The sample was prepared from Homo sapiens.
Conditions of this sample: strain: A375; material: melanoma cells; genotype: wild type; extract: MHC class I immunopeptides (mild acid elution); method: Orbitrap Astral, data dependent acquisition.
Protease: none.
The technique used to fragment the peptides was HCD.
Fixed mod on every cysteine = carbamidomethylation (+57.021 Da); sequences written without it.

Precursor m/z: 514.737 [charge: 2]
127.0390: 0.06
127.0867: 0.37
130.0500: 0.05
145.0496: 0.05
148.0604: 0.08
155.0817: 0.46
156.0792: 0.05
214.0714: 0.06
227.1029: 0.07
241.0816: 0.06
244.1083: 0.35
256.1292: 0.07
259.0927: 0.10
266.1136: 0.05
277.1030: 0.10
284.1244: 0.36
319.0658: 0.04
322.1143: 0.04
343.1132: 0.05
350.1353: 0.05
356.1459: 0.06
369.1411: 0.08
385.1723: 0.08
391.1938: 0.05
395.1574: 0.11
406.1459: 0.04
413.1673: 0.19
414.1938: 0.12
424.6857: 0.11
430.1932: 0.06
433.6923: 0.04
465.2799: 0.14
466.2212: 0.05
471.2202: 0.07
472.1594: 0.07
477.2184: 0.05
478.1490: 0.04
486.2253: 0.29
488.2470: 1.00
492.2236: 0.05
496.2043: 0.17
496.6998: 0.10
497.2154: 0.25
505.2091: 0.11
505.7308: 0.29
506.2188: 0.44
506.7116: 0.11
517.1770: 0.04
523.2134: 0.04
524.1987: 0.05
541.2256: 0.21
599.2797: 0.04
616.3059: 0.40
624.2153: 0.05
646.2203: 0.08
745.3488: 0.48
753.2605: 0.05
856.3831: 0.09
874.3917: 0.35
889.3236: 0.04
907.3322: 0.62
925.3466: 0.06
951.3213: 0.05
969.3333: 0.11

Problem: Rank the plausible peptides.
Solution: GPEEQPRDT
Certainty: 99%

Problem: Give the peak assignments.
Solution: 488.2470 -> y4, 745.3488 -> y6, 155.0817 -> b2, 506.2188 -> p-NH3^2+, 616.3059 -> y5, 127.0867 -> a2, 284.1244 -> b3, 874.3917 -> y7, 486.2253 -> y8^2+, 505.7308 -> p-H2O^2+, 541.2256 -> b5, 413.1673 -> b4, 395.1574 -> b4-H2O, 259.0927 -> internal-EE, 856.3831 -> y7-H2O, 385.1723 -> a4, 471.2202 -> y4-NH3, 256.1292 -> a3, 227.1029 -> internal-PE, 241.0816 -> internal-EE-H2O, 356.1459 -> internal-PEE, 391.1938 -> y3, 266.1136 -> b3-H2O, 524.1987 -> b5-NH3, 477.2184 -> y8-H2O^2+, 599.2797 -> y5-NH3, 523.2134 -> b5-H2O